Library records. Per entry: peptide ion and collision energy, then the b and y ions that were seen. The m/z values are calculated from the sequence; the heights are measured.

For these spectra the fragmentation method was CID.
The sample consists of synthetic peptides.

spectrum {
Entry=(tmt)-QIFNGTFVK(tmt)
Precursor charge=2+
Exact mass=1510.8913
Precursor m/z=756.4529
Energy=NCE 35
Product m/z|Abund|label
358.229|699|b1
376.276|799|y1
471.313|529|b2
475.344|280|y2
521.300|10|y7^2
577.842|50|y8^2
618.381|460|b3
622.413|310|y3
723.460|679|y4
732.424|480|b4
780.482|460|y5
789.446|150|b5
890.493|220|b6
894.525|589|y6
1037.562|290|b7
1041.593|999|y7
1136.630|579|b8
1154.677|729|y8
}

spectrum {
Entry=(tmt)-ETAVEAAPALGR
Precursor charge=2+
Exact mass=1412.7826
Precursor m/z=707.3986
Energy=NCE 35
Product m/z|Abund|label
232.140|20|y2
328.198|50|y7^2
345.224|30|y3
359.213|380|b1
416.262|200|y4
442.253|30|y9^2
460.260|290|b2
513.314|480|y5
531.298|490|b3
584.352|260|y6
630.366|500|b4
655.389|839|y7
759.409|809|b5
784.431|509|y8
830.446|509|b6
883.500|480|y9
901.483|999|b7
954.537|360|y10
998.536|20|b8
1055.584|689|y11
1069.573|140|b9
1182.657|60|b10
1239.678|90|b11
}

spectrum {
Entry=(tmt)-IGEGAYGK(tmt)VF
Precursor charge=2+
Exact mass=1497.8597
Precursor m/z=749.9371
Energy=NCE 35
Product m/z|Abund|label
343.254|160|b1
400.276|70|b2
529.318|350|b3
550.303|80|y8^2
586.340|90|b4
617.863|849|b8^2
622.413|50|y3
657.377|250|b5
667.398|999|b9^2
679.434|180|y4
820.440|120|b6
842.497|180|y5
877.462|50|b7
913.534|60|y6
970.556|420|y7
1099.599|60|y8
1156.620|440|y9
}

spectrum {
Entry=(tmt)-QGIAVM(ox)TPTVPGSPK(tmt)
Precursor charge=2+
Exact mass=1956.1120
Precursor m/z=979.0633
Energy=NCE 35
Product m/z|Abund|label
358.229|30|b1
376.276|80|y1
415.250|40|b2
473.328|250|y2
528.334|110|b3
560.361|40|y3
599.371|130|b4
617.382|20|y4
630.347|20|y10^2
698.440|190|b5
714.435|999|y5
715.400|190|y12^2
771.942|70|y13^2
800.453|10|y14^2
813.503|50|y6
845.475|150|b6
914.551|40|y7
1011.604|250|y8
1112.651|80|y9
1144.623|50|b9
1243.692|480|b10
1259.687|70|y10
1358.755|30|y11
1397.766|10|b12
1429.792|90|y12
1484.798|90|b13
1599.898|40|y14
}

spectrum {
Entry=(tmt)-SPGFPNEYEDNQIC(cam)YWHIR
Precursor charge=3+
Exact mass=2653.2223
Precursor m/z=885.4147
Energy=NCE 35
Product m/z|Abund|label
288.203|77|y2
317.202|128|b1
414.255|26|b2
425.262|282|y3
467.721|102|y6^2
471.276|102|b3
524.263|77|y7^2
588.293|77|y8^2
611.341|410|y4
618.345|948|b4
645.314|230|y9^2
702.828|128|y10^2
715.398|77|b5
767.349|102|y11^2
774.405|461|y5
829.441|230|b6
848.880|230|y12^2
913.402|51|y13^2
934.435|999|y6
958.483|461|b7
970.423|26|y14^2
1018.950|128|y15^2
1047.519|538|y7
1092.484|77|y16^2
1120.995|51|y17^2
1121.547|282|b8
1169.521|256|y18^2
1175.578|307|y8
1184.021|154|b17^2
1240.563|256|b18^2
1250.589|230|b9
1289.621|102|y9
1365.616|179|b10
1404.648|128|y10
1479.659|51|b11
1533.690|102|y11
1607.718|51|b12
1720.802|26|b13
}

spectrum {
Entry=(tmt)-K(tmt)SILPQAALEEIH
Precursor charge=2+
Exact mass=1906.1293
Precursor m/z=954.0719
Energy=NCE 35
Product m/z|Abund|label
398.203|20|y3
563.373|20|b6^2
587.428|30|b1
598.892|50|b7^2
634.411|120|b8^2
640.330|20|y5
674.460|30|b2
690.953|90|b9^2
711.367|20|y6
755.474|200|b10^2
782.404|20|y7
787.544|50|b3
819.995|999|b11^2
876.537|330|b12^2
900.628|180|b4
910.463|30|y8
1007.516|70|y9
1125.740|20|b6
1196.777|20|b7
1267.814|30|b8
1320.716|20|y12
1380.898|30|b9
1509.940|30|b10
1638.983|50|b11
1752.067|50|b12
}

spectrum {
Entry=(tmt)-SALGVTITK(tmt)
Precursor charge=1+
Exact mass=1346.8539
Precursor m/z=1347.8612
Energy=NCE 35
Product m/z|Abund|label
376.276|40|y1
388.239|90|b2
477.323|430|y2
501.323|280|b3
558.345|649|b4
590.407|290|y3
657.413|809|b5
691.455|829|y4
758.461|999|b6
790.524|150|y5
847.545|669|y6
871.545|629|b7
960.629|470|y7
972.593|769|b8
1031.666|579|y8
}

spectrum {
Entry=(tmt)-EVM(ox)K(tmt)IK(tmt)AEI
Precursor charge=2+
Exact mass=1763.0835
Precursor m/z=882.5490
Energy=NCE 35
Product m/z|Abund|label
345.223|20|y4^2
359.213|50|b1
458.281|70|b2
538.333|20|b5^2
605.317|10|b3
653.912|60|y7^2
689.440|200|y4
703.446|200|y8^2
716.962|420|b6^2
752.480|200|b7^2
802.524|140|y5
817.002|999|b8^2
962.575|30|b4
1075.659|70|b5
1159.781|50|y6
1306.817|20|y7
1405.885|60|y8
}

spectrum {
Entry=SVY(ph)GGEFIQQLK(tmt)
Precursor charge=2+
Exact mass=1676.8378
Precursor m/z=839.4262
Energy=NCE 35
Product m/z|Abund|label
376.276|819|y1
430.137|190|b3
487.159|90|b4
489.360|450|y2
503.318|20|y6^2
544.180|40|b5
567.840|20|y7^2
596.350|50|y8^2
617.418|450|y3
624.861|20|y9^2
673.223|170|b6
745.477|999|y4
746.376|879|y10^2
795.910|190|y11^2
820.291|130|b7
858.561|509|y5
933.375|250|b8
1005.629|380|y6
1061.434|200|b9
1134.672|110|y7
1189.493|230|b10
1191.693|130|y8
1248.715|210|y9
1302.577|370|b11
}